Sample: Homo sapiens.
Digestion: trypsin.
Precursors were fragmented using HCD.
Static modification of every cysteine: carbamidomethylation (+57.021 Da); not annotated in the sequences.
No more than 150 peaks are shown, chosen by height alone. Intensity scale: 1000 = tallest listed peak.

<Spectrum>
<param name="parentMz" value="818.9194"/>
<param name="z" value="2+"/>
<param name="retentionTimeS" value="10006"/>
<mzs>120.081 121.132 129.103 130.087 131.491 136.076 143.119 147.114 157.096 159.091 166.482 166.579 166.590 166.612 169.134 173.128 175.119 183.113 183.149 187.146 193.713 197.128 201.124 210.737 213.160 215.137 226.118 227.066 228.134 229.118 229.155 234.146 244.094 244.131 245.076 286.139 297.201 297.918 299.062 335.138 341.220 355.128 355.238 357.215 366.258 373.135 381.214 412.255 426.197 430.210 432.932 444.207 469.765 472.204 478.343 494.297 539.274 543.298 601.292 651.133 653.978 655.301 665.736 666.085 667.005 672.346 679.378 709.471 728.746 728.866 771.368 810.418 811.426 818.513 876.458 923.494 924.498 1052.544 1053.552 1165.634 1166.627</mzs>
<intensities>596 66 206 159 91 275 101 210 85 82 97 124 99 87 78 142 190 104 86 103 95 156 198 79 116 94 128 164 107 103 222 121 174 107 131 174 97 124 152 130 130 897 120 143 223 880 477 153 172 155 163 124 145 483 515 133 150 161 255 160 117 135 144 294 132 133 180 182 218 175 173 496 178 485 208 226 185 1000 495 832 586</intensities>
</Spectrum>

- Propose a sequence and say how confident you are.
  EDQVIQ(deam)LMNAIFSK 99%

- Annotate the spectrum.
  120.081 immonium F; 129.103 y1-H2O; 130.087 y1-NH3; 147.114 y1; 213.160 int VI; 227.066 b2-H2O; 228.134 int QV; 234.146 y2; 244.094 int DQ; 245.076 b2; 341.220 int QVI; 355.128 b3-H2O; 373.135 b3; 381.214 y3; 430.210 int LMNA; 444.207 a4; 472.204 b4; 494.297 y4; 679.378 y6; 810.418 y7; 811.426 y7 13C; 923.494 y8; 924.498 y8 13C; 1052.544 y9; 1053.552 y9 13C; 1165.634 y10; 1166.627 y10 13C

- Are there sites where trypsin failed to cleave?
  Missed cleavages: none.

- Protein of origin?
  Dolichyl-diphosphooligosaccharide--protein glycosyltransferase subunit 2 (RPN2, P04844), residues 230 to 243.

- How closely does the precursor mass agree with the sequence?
  Computed m/z 818.9162, giving +3.9 ppm error.

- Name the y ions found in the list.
  y1, y2, y3, y4, y6, y7, y8, y9 and y10.